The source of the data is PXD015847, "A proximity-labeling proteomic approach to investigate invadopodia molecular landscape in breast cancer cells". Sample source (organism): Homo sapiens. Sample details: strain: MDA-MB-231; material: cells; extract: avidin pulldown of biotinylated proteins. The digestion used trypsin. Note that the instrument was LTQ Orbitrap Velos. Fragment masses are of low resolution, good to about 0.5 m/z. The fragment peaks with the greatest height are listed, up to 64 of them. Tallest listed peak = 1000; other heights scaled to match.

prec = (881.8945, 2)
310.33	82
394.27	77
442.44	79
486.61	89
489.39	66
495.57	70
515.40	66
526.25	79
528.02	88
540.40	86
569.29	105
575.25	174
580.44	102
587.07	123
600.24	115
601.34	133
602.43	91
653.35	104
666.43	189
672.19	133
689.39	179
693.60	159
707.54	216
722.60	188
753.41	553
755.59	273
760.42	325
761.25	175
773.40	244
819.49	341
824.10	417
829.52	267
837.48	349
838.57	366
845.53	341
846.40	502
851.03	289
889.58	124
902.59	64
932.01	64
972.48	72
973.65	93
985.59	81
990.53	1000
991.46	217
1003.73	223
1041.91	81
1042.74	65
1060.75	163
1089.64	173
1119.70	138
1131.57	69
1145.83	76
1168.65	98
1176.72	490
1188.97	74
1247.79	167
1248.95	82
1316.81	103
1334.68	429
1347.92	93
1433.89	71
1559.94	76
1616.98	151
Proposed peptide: GQGSVSASVTEGQQNE[Carbamidomethyl]Q (medium, 70%); alternatively something unlisted (very low, 30%)
Neutral mass: 1761.774 Da
Explained peaks:
* 569.29 = b7-18
* 575.25 = y4
* 755.59 = b9-18
* 760.42 = y6
* 761.25 = y6 M+1
* 773.40 = b9
* 889.58 = y7
* 972.48 = y8-18
* 985.59 = b11-18
* 990.53 = y8
* 991.46 = y8 M+1
* 1003.73 = b11
* 1060.75 = b12
* 1089.64 = y9
* 1176.72 = y10
* 1247.79 = y11
* 1248.95 = y11 M+1
* 1316.81 = b14
* 1334.68 = y12
* 1433.89 = y13
* 1559.94 = y15-18
* 1616.98 = b16